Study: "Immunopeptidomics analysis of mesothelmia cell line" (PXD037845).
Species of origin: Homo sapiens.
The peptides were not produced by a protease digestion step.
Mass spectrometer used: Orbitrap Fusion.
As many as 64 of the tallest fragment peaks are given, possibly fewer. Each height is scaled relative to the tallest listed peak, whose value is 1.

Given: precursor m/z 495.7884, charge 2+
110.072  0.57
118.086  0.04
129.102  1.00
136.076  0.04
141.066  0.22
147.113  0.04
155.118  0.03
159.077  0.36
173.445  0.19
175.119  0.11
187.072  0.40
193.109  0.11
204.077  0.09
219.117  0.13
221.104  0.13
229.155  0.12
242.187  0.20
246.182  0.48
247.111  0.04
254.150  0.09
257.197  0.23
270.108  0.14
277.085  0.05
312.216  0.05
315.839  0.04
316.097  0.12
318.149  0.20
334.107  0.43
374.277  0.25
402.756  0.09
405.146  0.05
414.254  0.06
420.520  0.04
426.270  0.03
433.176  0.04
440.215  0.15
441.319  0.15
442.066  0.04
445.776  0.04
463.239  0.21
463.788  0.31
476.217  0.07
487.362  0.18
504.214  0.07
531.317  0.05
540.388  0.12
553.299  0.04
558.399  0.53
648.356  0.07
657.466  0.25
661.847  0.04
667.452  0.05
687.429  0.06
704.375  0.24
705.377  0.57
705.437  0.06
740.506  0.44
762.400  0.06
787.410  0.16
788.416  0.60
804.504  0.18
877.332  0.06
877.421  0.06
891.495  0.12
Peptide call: GEM[Oxidation]VALKKV (99%)
Modifications: oxidation on M3
Matched intensity: 45%
Cleavages seen: 7 of 8
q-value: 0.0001
Source protein: Cyclin-dependent kinase 13 (CDK13, Q14004)
Position in protein: 728-736
Precursor neutral mass: 989.562 Da
Residues the ladder does not order: G1-E2
Peak assignments: 118.086 y_1; 159.077 a_2; 187.072 b_2; 229.155 y_2-NH3; 246.182 y_2; 270.108 b_3-CH4SO; 316.097 b_3-H2O; 318.149 M[Oxidation]VA internal; 334.107 b_3; 374.277 y_3; 402.756 y_7^2+; 433.176 b_4; 440.215 b_5-CH4SO; 441.319 ALKK internal; 463.788 precursor-CH4SO^2+; 476.217 a_5; 487.362 y_4; 504.214 b_5; 553.299 b_6-CH4SO; 558.399 y_5; 657.466 y_6; 740.506 y_7-CH4SO; 804.504 y_7